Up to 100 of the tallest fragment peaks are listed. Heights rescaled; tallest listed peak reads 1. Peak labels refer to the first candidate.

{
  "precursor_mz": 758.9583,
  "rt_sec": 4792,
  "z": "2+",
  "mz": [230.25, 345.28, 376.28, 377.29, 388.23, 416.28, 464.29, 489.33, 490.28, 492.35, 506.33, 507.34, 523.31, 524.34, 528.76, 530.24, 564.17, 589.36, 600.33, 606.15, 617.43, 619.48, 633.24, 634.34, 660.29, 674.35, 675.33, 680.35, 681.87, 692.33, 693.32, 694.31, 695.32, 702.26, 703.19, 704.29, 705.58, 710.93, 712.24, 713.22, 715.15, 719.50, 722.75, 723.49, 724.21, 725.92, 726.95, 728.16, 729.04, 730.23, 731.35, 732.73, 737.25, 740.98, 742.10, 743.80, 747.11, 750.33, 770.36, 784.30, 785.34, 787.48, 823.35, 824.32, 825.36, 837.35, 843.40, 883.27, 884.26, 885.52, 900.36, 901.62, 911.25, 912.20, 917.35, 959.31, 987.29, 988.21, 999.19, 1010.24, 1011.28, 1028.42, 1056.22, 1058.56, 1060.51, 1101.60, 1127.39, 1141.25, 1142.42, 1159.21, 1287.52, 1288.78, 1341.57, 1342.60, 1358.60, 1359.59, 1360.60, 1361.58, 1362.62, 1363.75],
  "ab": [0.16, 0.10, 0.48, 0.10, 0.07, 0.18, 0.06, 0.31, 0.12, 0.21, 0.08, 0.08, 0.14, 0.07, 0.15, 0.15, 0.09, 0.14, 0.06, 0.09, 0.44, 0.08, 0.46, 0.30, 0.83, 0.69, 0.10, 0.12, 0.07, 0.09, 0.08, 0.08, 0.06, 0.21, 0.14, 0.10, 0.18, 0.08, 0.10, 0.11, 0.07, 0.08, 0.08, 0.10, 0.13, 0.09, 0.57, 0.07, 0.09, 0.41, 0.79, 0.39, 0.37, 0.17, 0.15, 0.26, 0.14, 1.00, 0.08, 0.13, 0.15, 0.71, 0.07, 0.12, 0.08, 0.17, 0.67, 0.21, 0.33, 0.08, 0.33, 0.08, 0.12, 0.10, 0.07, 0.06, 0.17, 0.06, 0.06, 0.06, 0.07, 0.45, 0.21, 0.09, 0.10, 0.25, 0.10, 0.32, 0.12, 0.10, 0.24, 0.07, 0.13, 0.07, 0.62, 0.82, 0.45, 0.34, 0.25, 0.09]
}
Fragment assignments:
376.28  y1
489.33  y2
617.43  y3
674.35  y4
787.48  y5
1101.60  y8
416.28  b2
530.24  b3
730.23  b5
843.40  b6
1028.42  b8
770.36  y5-NH3
712.24  b5-H2O
713.22  b5-NH3
1011.28  b8-NH3
388.23  a2
589.36  a4
900.36  y6 or b7
377.29  y1 M+1
490.28  y2 M+1
675.33  y4 M+1
Leading candidate: [TMT6plex]-GENSILGQLK[TMT6plex] (confident, 99%)
Modifications: a TMT 6/10/11-plex tag on the N-terminus and a TMT 6/10/11-plex tag on K10; Molecular formula: C61[13C]8H119N15[15N]2O20; Share of listed intensity explained: 29%; Source protein: Phospholipase D1 (PLD1, Q13393); Protein's organism: Homo sapiens; Observed mass: 1515.902 Da; Residues the ladder does not order: G1-E2, S4-I5

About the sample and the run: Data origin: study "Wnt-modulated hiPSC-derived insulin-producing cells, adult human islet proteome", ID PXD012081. The material is from Homo sapiens. Sample conditions: run type: fraction series; material: hiPSC-derived pancreatic endocrine cells and adult pancreatic islets (mixed in TMT pool); extract: basic pH reversed-phase peptide fraction. Digested with trypsin. Tandem mass spectra were obtained on Orbitrap Fusion by means of CID fragmentation. Low-resolution MS/MS; allow 0.5 m/z on fragment masses.